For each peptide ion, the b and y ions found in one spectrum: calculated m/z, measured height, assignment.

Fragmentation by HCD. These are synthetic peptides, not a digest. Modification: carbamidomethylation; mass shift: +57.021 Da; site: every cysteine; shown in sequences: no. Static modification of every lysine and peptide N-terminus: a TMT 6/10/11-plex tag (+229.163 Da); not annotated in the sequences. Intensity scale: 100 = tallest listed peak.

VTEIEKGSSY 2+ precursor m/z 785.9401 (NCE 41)
182.0812 3 y1
329.2386 52 b1
430.2863 26 b2
559.3289 100 b3
579.8604 8 b6²⁺
608.3711 5 b7²⁺
651.8871 3 b8²⁺
672.4130 36 b4
770.4246 33 y5
801.4556 39 b5
899.4672 21 y6
1012.5513 14 y7
1141.5939 7 y8
1242.6415 22 y9

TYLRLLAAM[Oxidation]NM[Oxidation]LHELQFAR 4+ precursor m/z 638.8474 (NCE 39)
175.1190 28 y1
246.1561 7 y2
331.2179 3 b1
382.2368 13 b4²⁺
393.2245 14 y3
450.7379 56 y7²⁺
494.2812 10 b2
507.2800 7 y8²⁺
521.2831 31 y4
530.8395 9 b7²⁺
566.3580 47 b8²⁺
597.3267 5 b13³⁺
634.3671 73 y5
639.8757 86 b9²⁺
678.0356 8 b15³⁺
696.8972 54 b10²⁺
763.4097 100 y6
770.4149 14 b11²⁺
826.9569 12 b12²⁺
900.4686 65 y7
1013.5527 9 y8

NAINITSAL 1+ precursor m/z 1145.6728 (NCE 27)
344.2131 11 b1
415.2502 28 b2
528.3343 63 b3
642.3773 66 b4
755.4613 100 b5
856.5090 62 b6
943.5410 42 b7
1014.5781 59 b8

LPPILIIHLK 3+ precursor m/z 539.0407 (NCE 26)
313.7130 96 y3²⁺
343.2543 13 b1
370.2550 48 y4²⁺
376.2757 53 y1
426.7971 13 y5²⁺
483.3391 5 y6²⁺
489.3598 80 y2
563.8811 58 b8²⁺
620.4232 28 b9²⁺
626.4187 100 y3
636.9339 36 y9²⁺
650.4438 28 b4
739.5027 29 y4
763.5280 74 b5
852.5869 7 y5
876.6120 51 b6
989.6960 48 b7